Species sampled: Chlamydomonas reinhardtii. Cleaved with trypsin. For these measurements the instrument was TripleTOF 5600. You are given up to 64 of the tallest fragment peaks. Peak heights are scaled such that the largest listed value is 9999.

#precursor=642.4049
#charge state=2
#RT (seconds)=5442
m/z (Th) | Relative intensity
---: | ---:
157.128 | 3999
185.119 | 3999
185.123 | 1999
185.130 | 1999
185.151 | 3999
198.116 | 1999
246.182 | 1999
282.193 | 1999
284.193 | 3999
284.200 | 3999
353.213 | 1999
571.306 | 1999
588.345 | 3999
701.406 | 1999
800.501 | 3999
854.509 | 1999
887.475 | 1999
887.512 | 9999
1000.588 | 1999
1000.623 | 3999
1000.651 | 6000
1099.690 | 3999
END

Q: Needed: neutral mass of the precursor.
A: 1282.795 Da, the result of (m/z minus 1.00728) times 2.

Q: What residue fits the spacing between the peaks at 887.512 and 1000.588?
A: The spacing of 113.076 matches leucine or isoleucine (L/I), whose residue mass is 113.084.

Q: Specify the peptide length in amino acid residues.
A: Length: 12 residues.

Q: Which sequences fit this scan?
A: AIVISVIDNLVK (99%)

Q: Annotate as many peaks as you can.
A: [(185.13, "b2"), (246.18, "y2"), (284.20, "b3"), (571.31, "y5-NH3"), (588.35, "y5"), (701.41, "y6"), (800.50, "y7"), (887.51, "y8"), (1000.59, "y9"), (1099.69, "y10")]

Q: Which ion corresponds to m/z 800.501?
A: The peak at m/z 800.501 is the ion y7, which here means the last 7 residues (VIDNLVK), charge 1+.

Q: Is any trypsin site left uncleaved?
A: No, none.

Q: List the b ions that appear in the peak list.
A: b2 and b3.